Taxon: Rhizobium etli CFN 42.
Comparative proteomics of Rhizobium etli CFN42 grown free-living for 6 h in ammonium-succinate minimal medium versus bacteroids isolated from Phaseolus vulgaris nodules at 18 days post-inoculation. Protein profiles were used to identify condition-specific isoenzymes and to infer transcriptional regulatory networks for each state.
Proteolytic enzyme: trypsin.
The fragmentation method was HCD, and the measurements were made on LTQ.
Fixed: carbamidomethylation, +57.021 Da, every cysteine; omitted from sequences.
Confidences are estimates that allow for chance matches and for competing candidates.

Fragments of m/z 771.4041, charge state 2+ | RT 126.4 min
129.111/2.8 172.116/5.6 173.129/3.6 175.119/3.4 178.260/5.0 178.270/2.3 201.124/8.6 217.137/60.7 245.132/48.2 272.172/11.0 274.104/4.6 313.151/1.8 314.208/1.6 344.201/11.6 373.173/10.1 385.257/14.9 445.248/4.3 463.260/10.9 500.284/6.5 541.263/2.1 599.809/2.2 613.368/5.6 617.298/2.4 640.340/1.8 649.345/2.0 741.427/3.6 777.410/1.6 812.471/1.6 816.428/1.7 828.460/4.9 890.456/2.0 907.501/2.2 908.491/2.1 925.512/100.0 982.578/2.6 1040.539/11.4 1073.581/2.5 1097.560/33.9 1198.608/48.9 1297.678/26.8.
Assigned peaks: 175.12 = y1; 272.17 = y2; 385.26 = y3; 500.28 = y4; 613.37 = y5; 741.43 = y6; 828.46 = y7; 925.51 = y8; 463.26 = y8(2+); 1040.54 = y9; 1097.56 = y10; 1198.61 = y11; 599.81 = y11(2+); 1297.68 = y12; 649.35 = y12(2+); 245.13 = b2; 344.20 = b3; 445.25 = b4; 617.30 = b6; 907.50 = y8-H2O; 908.49 = y8-NH3; 640.34 = y12-H2O(2+); 217.14 = a2; 173.13 = internal-VT-CO; 201.12 = internal-VT; 274.10 = internal-TGD; 313.15 = internal-PSQ; 314.21 = internal-IVT; 373.17 = internal-VTGD; 541.26 = internal-PSQID
Peptide call: MIVTGDPSQIDLPR [99%]
Calculated mass: 1540.7919 Da; Precursor error: +1.1 ppm; Explained intensity: 94%; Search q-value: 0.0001; Species: Rhizobium etli; Order not shown by the fragments: M1-I2